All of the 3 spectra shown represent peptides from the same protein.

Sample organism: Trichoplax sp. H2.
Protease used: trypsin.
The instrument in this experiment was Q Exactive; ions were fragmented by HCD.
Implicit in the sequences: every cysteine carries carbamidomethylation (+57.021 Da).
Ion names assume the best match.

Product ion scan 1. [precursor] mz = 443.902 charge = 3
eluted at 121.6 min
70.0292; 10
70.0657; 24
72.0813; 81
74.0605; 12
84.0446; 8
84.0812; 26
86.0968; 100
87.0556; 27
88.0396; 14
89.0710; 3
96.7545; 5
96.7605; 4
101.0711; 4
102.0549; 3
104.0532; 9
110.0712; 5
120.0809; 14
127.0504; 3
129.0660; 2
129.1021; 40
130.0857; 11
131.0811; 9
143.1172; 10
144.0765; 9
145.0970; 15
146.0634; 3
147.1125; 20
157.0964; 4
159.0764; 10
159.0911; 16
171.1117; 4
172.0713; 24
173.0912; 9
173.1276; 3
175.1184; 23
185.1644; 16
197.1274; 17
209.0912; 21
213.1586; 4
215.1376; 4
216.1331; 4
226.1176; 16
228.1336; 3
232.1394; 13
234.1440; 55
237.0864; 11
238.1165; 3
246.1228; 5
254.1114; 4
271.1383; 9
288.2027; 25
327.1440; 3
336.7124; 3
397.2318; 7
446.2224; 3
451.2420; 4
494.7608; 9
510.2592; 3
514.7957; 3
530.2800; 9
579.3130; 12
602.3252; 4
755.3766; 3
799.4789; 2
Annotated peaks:
147.1125,y1 +K
74.0605,y1++
234.1440,y2 +S
446.2224,y4 +PD
602.3252,y5 +R
451.2420,y7++ +WL
494.7608,y8++ +S
530.2800,y9++ +A
172.0713,b2 +NG
271.1383,b3 +V
129.1021,y1-H2O
130.0857,y1-NH3
216.1331,y2-H2O
254.1114,b3-NH3
87.0556,a1
144.0765,a2
131.0811,internal AS-CO
143.1172,internal VA-CO
157.0964,internal GV
159.0764,internal AS
171.1117,internal VA
228.1336,internal GVA
70.0657,immonium P
72.0813,immonium V
84.0812,immonium K-NH3
86.0968,immonium L/I
88.0396,immonium D
159.0911,immonium W
Putative IDs:
1. NGVASWLRPDSK - confident

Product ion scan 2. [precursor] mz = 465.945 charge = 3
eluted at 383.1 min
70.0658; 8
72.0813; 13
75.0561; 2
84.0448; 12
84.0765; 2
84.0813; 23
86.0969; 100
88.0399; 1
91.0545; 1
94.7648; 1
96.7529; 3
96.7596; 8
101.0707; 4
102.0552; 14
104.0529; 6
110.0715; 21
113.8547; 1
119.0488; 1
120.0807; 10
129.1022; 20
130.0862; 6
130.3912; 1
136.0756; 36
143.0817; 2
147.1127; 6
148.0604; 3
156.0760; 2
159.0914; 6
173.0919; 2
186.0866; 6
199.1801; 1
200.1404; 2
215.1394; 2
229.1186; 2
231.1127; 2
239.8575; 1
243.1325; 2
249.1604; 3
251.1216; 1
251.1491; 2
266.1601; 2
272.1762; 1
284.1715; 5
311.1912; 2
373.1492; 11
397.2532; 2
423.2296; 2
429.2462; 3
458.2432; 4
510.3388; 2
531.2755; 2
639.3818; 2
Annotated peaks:
147.1127,y1 +K
284.1715,y2 +H
397.2532,y3 +I
510.3388,y4 +I
639.3818,y5 +E
531.2755,b5
129.1022,y1-H2O
130.0862,y1-NH3
266.1601,y2-H2O
311.1912,y5-H2O++
84.0448,immonium E-H2O
84.0813,immonium K-NH3
86.0969,immonium L/I
102.0552,immonium E
110.0715,immonium H
Putative IDs:
1. KTTAELLEIIHK - confident

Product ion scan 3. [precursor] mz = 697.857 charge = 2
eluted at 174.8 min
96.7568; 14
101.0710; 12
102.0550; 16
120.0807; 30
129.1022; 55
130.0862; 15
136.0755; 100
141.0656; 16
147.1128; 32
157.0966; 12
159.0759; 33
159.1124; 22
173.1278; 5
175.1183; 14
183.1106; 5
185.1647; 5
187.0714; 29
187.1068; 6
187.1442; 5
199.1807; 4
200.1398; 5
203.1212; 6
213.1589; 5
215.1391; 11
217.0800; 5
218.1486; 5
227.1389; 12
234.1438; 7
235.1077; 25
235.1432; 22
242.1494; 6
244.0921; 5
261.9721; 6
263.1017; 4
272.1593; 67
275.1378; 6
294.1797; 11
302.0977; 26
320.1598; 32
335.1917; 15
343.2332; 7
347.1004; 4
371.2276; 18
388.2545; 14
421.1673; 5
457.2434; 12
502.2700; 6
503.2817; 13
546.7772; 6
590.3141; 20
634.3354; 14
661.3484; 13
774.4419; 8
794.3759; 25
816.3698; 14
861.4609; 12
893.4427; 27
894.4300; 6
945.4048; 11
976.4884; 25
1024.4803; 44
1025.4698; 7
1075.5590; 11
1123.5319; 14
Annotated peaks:
147.1128,y1 +K
234.1438,y2 +S
335.1917,y3 +T
634.3354,y6 +GEI
794.3759,y7 +C
893.4427,y8 +V
1024.4803,y9 +M
1123.5319,y10 +V
159.0759,b2 +TG
272.1593,b3 +L
371.2276,b4 +V
502.2700,b5 +M
129.1022,y1-H2O
130.0862,y1-NH3
141.0656,b2-H2O
343.2332,a4
347.1004,internal CGE
102.0550,immonium E
Putative IDs:
1. TGLVMVCGEITSK - confident

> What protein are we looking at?
S-adenosylmethionine synthase (TRIADDRAFT_64181, B3S5D6, Trichoplax adhaerens).

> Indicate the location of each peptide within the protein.
TGLVMVCGEITSK (56-68), NGVASWLRPDSK (164-175), KTTAELLEIIHK (336-347).

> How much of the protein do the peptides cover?
In residues: 37 of 391, or 9%.